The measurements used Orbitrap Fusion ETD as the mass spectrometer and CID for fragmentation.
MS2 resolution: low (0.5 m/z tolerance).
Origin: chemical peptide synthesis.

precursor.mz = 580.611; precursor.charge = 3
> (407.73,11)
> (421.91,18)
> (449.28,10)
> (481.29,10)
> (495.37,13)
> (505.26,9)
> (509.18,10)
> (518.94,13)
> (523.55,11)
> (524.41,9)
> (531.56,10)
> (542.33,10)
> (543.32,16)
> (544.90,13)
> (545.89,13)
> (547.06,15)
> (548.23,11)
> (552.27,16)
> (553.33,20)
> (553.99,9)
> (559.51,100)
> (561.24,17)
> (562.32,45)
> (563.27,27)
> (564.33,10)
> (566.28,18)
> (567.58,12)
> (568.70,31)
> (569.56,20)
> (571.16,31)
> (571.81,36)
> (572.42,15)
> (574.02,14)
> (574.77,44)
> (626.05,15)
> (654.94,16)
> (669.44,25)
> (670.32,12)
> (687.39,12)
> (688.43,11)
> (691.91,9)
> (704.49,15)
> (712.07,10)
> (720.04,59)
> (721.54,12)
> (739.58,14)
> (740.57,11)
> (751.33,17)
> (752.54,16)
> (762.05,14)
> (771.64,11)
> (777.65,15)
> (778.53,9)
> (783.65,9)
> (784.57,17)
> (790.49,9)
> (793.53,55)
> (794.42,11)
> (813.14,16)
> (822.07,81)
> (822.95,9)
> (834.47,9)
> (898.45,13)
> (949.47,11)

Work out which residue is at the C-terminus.
That is lysine (K).

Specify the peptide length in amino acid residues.
It has 16 residues.

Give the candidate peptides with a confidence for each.
PGFTSGTGHFTAM[Oxidation]VWK
Confidence: confident

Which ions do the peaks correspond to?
{"822.07": "y_15++", "720.04": "y_13++", "793.53": "y_14++", "574.77": "p-H2O+++", "669.44": "y_12++", "421.91": "b_9++", "751.33": "y_6", "654.94": "b_13++", "547.06": "y_9++ or b_6", "704.49": "b_14++", "626.05": "y_11++", "545.89": "b_11++", "898.45": "y_7", "495.37": "b_10++"}

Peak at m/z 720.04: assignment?
m/z 720.04, ion y_13++, the last 13 residues (TSGTGHFTAMVWK), charge 2+.